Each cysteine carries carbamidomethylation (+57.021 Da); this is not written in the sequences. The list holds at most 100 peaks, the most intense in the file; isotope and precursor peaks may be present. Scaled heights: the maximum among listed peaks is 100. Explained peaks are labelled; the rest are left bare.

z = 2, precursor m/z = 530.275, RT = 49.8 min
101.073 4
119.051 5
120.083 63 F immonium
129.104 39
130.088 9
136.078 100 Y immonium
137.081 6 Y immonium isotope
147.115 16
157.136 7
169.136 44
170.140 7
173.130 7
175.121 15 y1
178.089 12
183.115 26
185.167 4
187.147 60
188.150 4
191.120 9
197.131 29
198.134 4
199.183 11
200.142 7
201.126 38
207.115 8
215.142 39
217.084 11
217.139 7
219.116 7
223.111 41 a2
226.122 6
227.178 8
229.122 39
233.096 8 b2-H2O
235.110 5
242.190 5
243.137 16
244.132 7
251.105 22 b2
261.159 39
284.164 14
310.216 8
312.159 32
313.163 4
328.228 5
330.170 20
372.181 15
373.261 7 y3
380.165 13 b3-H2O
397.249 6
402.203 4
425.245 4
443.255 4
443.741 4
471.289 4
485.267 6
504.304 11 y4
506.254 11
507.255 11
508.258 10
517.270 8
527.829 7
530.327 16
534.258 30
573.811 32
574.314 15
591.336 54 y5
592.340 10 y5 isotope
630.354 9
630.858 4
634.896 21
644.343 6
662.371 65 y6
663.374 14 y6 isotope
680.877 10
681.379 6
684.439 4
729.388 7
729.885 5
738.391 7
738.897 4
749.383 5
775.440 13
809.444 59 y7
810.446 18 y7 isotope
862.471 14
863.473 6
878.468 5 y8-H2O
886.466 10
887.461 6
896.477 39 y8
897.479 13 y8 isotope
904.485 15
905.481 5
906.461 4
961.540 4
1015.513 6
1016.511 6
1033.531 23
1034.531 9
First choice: YSFASMVVR (near certain, 99%)
Modified residues: none; Molecular formula: C48H74N12O13S; Share of listed intensity explained: 36%; Backbone bonds with an ion: 7 of 8; Protein match: Transporter substrate-binding domain-containing protein (RAK27_02715, A0AAW9K2A5); Protein positions: 134-142; Protein's organism: Carnobacterium maltaromaticum
Likely also present: LDTILEELKGTDNK (3+, m/z 530.29): y1 at 147.115 | b2 at 229.122 | y2 at 261.159 | b3 at 330.170 | b4 at 443.255 | y5 at 534.258 | y7 at 775.440 | y8 at 904.485 | y9 at 1033.531

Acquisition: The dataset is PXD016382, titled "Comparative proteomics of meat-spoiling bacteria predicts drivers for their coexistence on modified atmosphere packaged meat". Conditions of this sample: material: bacterial cells; medium: meat simulation medium; time: exponential growth phase. The proteins underwent trypsin digestion. Fragmentation: HCD; instrument: Q Exactive HF-X.